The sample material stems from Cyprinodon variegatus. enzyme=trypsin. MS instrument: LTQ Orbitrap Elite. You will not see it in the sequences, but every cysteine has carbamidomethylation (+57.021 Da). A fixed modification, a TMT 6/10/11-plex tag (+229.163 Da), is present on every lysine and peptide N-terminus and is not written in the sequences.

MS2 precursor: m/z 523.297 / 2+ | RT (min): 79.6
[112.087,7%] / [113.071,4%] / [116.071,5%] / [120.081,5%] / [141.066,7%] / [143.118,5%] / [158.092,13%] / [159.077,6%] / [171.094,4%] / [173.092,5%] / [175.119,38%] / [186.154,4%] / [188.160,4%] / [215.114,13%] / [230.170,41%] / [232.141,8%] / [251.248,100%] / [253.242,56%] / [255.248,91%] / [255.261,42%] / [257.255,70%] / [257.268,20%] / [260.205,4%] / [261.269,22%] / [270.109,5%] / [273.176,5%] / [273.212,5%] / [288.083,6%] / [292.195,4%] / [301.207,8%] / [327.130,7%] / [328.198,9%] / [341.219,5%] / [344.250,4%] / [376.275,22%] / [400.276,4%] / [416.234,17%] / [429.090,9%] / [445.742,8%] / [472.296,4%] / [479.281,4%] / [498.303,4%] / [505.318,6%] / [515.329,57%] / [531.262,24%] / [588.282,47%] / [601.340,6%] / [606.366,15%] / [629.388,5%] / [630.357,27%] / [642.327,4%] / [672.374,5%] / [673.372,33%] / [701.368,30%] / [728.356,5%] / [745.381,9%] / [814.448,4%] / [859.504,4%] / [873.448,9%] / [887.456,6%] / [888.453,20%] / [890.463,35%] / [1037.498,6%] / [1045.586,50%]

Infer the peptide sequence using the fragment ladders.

A precursor at m/z 523.297 with charge 2+ means a neutral mass of 1044.579 Da.

The y-ion series, read from the C-terminus, with a start of 19.018 (water plus a proton):
y1 175.119: +156.101 = R
y2 232.141: +57.022 = G
y? 515.329: +283.188 = an unassigned stretch
y? 630.357: +115.028 = D
y? 745.381: +115.024 = D
Step from the final y ion to the whole peptide (MH+): 300.21 = A with the terminal +229.16

b series, read from the N-terminus, beginning at a proton (1.007):
b1 301.207: +300.200 = A with the terminal +229.16
b2 416.234: +115.027 = D
b3 531.262: +115.028 = D
b4 588.282: +57.020 = G
b5 701.368: +113.086 = L/I
b6 814.448: +113.080 = L/I
Interval from the last b ion to the full peptide (MH+ less H2O): 213.13 = a mass that would fit G + R, or N + V

We match the spectrum to ADDGLLGR, calculated mass 1044.577 Da. Note that the steps do not separate L from I.

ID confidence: 0.99
Identified fragments:
112.087  immonium R-17
158.092  y1-17
175.119  y1
215.114  y2-17
230.170  tag ion
232.141  y2
273.212  a1
288.083  int(DDG)
301.207  b1
328.198  y3-17
341.219  int(GLLG)
416.234  b2
498.303  y5-17
515.329  y5
531.262  b3
588.282  b4
630.357  y6
673.372  a5
701.368  b5
728.356  y7-17
745.381  y7
814.448  b6
1045.586  precursor